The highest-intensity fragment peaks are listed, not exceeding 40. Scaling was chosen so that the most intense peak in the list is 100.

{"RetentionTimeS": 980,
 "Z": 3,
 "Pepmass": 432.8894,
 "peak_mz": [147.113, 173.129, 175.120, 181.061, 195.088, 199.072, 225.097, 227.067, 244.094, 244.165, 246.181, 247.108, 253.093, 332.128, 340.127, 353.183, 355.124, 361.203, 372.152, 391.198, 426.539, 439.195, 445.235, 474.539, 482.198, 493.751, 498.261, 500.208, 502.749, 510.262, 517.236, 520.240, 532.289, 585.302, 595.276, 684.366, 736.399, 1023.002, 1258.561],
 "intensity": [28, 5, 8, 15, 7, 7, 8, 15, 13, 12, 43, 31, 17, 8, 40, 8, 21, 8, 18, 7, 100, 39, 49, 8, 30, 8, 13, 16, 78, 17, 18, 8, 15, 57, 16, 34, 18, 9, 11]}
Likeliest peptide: QDQQLVSHDVK (0.99)
Modifications: none
Precursor error: -0.5 ppm
Matched intensity: 47%
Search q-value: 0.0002
Neutral mass: 1295.646 Da
Order not shown by the fragments: Q1-D2
Peak identities: [(147.113, "y1"), (227.067, "b2-NH3"), (244.094, "b2"), (246.181, "y2"), (340.127, "int SHD"), (355.124, "b3-NH3"), (361.203, "y3"), (372.152, "b3"), (439.195, "int VSHD"), (482.198, "b4-H2O"), (498.261, "y4"), (500.208, "b4"), (517.236, "b9-H2O++"), (585.302, "y5"), (595.276, "b5-H2O"), (684.366, "y6")]

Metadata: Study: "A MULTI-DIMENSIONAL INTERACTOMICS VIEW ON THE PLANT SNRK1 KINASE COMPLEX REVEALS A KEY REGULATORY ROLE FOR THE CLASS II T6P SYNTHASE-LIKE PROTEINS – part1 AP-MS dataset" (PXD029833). The sample was prepared from Arabidopsis thaliana. Peptides were produced with trypsin as the protease.